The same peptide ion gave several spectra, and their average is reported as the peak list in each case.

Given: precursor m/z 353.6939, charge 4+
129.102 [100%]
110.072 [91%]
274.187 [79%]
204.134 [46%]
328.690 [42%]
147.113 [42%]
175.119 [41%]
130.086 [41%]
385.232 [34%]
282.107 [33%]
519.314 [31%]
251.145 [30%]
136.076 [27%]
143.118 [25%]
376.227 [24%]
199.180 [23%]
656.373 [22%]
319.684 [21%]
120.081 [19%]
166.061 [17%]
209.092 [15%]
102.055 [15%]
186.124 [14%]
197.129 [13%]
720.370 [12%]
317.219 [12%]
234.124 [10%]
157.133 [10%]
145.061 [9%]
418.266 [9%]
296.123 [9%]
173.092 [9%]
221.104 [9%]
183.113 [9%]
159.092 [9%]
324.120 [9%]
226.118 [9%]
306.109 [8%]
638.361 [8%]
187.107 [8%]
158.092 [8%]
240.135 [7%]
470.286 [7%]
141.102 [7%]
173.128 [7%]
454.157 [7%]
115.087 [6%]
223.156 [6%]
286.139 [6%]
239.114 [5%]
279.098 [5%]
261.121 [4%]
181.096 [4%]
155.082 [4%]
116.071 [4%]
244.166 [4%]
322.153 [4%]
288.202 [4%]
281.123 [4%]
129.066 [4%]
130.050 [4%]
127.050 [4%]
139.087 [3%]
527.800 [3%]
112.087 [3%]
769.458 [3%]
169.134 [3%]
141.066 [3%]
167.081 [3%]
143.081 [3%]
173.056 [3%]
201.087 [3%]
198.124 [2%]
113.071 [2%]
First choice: NDKN(+0.98)GIIHTTIGK (confidence 95%) / N(+0.98)DKNGIIHTTIGK (confidence 5%)
Same sequence; the site is what is uncertain.
Mods: deamidation on N4; Molecular formula: C60H102N18O21; Monoisotopic mass: 1410.7467 Da; Explained intensity: 52%; Bond coverage: 9 of 12; Protein match: Large ribosomal subunit protein uL1 (rplA, P0A7L0); Location: 165-177; Protein's organism: Escherichia coli; Residues the ladder does not order: N1-K3, G5-I6
Annotation, assuming the first:
mz,ion
147.113,y1
204.134,y2
317.219,y3
418.266,y4
519.314,y5
656.373,y6
328.690,y6 2+
769.458,y7
385.232,y7 2+
470.286,y9 2+
527.800,y10 2+
322.153,b6 2+
129.102,y1-H2O
130.086,y1-NH3
186.124,y2-H2O
187.107,y2-NH3
638.361,y6-H2O
319.684,y6-H2O 2+
376.227,y7-H2O 2+
145.061,int(N(+0.98)G-CO)
173.056,int(N(+0.98)G)
221.104,int(HT-H2O)
239.114,int(HT)
286.139,int(N(+0.98)GI)
110.072,imm. H

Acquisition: The origin of the sample is Escherichia coli. Fragmentation method: HCD.